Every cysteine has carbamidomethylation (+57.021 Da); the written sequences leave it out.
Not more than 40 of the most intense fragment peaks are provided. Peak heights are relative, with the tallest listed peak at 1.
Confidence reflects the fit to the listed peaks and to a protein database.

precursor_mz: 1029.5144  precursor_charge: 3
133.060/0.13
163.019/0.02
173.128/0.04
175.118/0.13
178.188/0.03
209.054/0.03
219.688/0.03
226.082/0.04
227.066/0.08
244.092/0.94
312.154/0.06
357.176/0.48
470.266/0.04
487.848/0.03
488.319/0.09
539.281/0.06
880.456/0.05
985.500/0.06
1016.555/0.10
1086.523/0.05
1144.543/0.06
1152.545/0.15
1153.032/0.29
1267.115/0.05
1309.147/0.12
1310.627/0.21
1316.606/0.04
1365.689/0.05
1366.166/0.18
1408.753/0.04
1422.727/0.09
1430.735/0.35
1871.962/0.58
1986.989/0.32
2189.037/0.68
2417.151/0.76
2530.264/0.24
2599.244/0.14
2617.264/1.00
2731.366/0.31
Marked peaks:
ion	m/z
y1	175.118
y4	488.319
y8	1016.555
y11	1430.735
y15	1871.962
y16	1986.989
y18	2189.037
y19²⁺	1152.545
y20	2417.151
y21	2530.264
y22	2617.264
y22²⁺	1309.147
y23²⁺	1365.689
b2	244.092
b3	357.176
b4	470.266
b22	2599.244
y16-NH3²⁺	985.500
y18-NH3²⁺	1086.523
b2-H2O	226.082
b2-NH3	227.066
b5-H2O	539.281
b12-H2O	1310.627
Possible sequences:
1. DQLISILDSDDLNVDREEHVYESIIR [0.99]
Modified residues: none; Chemical formula: C132H212N36O49; Theoretical neutral mass: 3085.5204 Da; Precursor error: +0.3 ppm; Share of listed intensity explained: 82%; Backbone bonds with an ion: 13 of 25; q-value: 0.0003; Measured neutral mass: 3085.521 Da; Order taken from the database: D1-Q2, S9-D10, L12-D15, R16-E18, H19-E22, S23-I25

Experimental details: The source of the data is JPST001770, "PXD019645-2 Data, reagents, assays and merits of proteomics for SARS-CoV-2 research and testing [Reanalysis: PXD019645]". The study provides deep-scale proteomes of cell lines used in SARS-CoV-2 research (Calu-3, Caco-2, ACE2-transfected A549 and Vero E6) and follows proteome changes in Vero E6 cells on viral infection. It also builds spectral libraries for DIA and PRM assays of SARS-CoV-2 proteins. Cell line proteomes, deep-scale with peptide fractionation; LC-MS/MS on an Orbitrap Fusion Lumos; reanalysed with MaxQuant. The proteins had been digested by trypsin. These spectra were measured on Orbitrap Fusion Lumos.